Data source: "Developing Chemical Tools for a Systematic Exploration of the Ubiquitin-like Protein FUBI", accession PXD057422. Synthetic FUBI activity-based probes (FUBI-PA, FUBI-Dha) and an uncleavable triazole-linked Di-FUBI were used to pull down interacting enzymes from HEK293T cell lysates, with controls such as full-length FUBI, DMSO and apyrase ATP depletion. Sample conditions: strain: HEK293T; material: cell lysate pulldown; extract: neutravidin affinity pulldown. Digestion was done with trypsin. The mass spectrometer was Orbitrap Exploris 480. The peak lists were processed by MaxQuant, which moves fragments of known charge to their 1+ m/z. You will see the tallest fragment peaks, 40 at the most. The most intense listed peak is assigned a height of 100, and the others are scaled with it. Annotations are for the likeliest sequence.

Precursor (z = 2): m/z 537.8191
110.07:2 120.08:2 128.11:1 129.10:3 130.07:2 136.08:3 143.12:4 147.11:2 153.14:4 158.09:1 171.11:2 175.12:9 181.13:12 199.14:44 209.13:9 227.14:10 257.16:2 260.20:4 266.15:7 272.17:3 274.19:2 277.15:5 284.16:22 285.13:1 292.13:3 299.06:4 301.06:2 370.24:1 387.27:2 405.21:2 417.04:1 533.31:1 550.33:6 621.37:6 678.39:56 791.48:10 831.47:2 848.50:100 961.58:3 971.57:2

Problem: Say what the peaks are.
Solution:
175.12  y1
274.19  y2
387.27  y3
550.33  y4
621.37  y5
678.39  y6
791.48  y7
848.50  y8
961.58  y9
227.14  b2
284.16  b3
158.09  y1-NH3
257.16  y2-NH3
370.24  y3-NH3
533.31  y4-NH3
831.47  y8-NH3
209.13  b2-H2O
266.15  b3-H2O
199.14  a2
143.12  internal-IG-CO
171.11  internal-IG
277.15  internal-YL
292.13  internal-GAY
405.21  internal-IGAY
136.08  Y immonium

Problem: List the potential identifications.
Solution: (+42.01)-AIGIGAYLVR, 0.85

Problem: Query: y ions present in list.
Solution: y1, y2, y3, y4, y5, y6, y7, y8 and y9.

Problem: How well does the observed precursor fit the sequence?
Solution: The computed m/z is 537.8189; the error is therefore +0.3 ppm.

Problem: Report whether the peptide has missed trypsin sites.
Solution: Missed cleavages: none.